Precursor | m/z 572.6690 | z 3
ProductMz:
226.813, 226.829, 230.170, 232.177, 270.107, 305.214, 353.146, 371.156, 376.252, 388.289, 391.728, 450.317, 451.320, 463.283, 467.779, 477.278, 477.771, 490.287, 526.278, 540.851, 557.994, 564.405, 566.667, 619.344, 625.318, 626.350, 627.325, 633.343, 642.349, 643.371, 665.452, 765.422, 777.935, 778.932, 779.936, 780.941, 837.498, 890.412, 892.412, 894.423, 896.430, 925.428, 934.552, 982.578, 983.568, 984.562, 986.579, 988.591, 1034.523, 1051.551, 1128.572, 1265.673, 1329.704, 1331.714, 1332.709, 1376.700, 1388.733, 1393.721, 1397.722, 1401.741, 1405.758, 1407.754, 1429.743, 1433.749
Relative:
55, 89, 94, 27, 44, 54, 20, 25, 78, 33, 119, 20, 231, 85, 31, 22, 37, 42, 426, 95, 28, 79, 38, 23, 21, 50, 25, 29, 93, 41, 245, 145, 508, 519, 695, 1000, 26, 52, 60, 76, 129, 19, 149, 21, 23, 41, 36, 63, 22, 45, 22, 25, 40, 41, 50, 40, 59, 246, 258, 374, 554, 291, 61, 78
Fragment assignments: y1+ (451.320) | y2+ (564.405) | y3+ (665.452) | y5+ (837.498) | y6+ (934.552) | y6++ (467.779) | b1+ (376.252) | b2+ (463.283) | b3+ (626.350) | b4++ (391.728) | b7+ (1051.551) | b7++ (526.278) | b9+ (1265.673) | b9++ (633.343) | b4-NH3+ (765.422) | b7-NH3+ (1034.523) | p-H2O+++ (566.667) | int PGD (270.107) | int PGDT (371.156) | whole tag (305.214)
Candidate: [TMTpro]-ASYRPGDTIK[TMTpro]
Chance of being right: 99%
Next best: none close
Molecular formula: C64[13C]14H128N16[15N]4O22; Calculated mass: 1714.9863 Da; Matched intensity: 24%; Bonds covered: 8 of 9; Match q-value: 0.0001

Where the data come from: Digested with trypsin. Instrument | Orbitrap Fusion Lumos.